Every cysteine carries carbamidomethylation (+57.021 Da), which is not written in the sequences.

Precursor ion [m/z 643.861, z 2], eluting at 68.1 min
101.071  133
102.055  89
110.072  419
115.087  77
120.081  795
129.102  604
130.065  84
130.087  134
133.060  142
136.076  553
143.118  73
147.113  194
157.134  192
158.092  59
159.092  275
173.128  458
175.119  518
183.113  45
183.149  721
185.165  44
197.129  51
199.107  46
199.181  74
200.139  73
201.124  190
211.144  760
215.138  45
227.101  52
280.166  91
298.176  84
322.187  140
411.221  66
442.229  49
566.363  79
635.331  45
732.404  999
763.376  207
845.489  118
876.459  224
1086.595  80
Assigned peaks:
175.119: y1 +R
763.376: y6
876.459: y7 +I
1086.595: y9 +PL
201.124: b2 +SL
298.176: b3 +P
158.092: y1-NH3
183.113: b2-H2O
280.166: b3-H2O
173.128: a2
101.071: immonium Q
102.055: immonium E
Suggested sequence: SLPLIQEISMR (very high, 99%)
Molecular formula: C56H99N15O17S | Theoretical neutral mass: 1285.7064 Da | Matched intensity: 24% | Cleavages seen: 5 of 10

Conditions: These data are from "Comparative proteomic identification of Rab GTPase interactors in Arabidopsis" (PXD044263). Taxonomy: Arabidopsis thaliana. Recorded for this sample: strain: Col-0; material: roots; treatment: naphthyl acetic acid; dose: 5 µM; time: 3 days after treatment (17 days growth); medium: 0.3x Murashige and Skoog, 1% sucrose, liquid; extract: anti-GFP co-immunoprecipitation of crosslinked microsomes. Proteolytic enzyme: trypsin. Acquisition instrument: Q Exactive.